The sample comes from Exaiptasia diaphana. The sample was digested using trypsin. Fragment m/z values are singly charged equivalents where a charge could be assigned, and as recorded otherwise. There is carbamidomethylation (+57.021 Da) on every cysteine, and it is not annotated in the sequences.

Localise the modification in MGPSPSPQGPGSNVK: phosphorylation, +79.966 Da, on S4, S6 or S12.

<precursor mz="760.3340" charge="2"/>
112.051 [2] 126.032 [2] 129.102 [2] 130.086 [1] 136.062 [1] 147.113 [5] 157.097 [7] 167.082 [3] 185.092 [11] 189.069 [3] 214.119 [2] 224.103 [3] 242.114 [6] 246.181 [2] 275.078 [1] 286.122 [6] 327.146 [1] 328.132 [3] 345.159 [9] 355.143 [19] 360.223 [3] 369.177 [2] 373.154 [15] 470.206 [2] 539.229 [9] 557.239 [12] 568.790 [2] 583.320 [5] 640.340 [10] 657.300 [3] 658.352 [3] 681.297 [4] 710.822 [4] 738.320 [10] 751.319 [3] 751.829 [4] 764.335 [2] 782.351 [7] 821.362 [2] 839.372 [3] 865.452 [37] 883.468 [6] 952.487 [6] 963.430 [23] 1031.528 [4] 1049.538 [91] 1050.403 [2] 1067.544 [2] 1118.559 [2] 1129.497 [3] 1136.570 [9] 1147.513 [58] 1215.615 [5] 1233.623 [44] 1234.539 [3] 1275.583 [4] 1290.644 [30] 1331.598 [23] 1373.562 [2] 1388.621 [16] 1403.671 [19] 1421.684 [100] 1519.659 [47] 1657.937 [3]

The site is S12, that is, MGPSPSPQGPGS[Phospho]NVK. Evidence: b6 at 557.239, y7 at 738.320 and y9 at 963.430. Fits S12. Does not fit S6. Take b4 at 373.154, y9 at 963.430 and y11 at 1147.513: this evidence fits S12 and not S4.

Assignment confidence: confident
Peak identities: 147.11 = y1 | 246.18 = y2 | 360.22 = y3 | 681.30 = y6 | 738.32 = y7 | 963.43 = y9 | 1147.51 = y11 | 1234.54 = y12 | 1331.60 = y13 | 1388.62 = y14 | 189.07 = b2 | 286.12 = b3 | 373.15 = b4 | 470.21 = b5 | 557.24 = b6 | 782.35 = b8 | 839.37 = b9 | 1373.56 = b14 | 129.10 = y1-H2O | 130.09 = y1-NH3 | 583.32 = y6-H3PO4 | 640.34 = y7-H3PO4 | 865.45 = y9-H3PO4 | 952.49 = y10-H3PO4 | 1049.54 = y11-H3PO4 | 1129.50 = y11-H2O | 1136.57 = y12-H3PO4 | 568.79 = y12-H3PO4²⁺ | 1233.62 = y13-H3PO4 | 657.30 = y13-H2O²⁺ | 1290.64 = y14-H3PO4 | 355.14 = b4-H2O | 539.23 = b6-H2O | 764.34 = b8-H2O | 821.36 = b9-H2O | 1275.58 = b14-H3PO4 | 345.16 = a4 | 1519.66 = precursor | 157.10 = internal PS-CO | 167.08 = internal PS-H2O | 185.09 = internal PS | 214.12 = internal NV | 224.10 = internal GPS-H2O | 242.11 = internal GPS | 369.18 = internal PSPS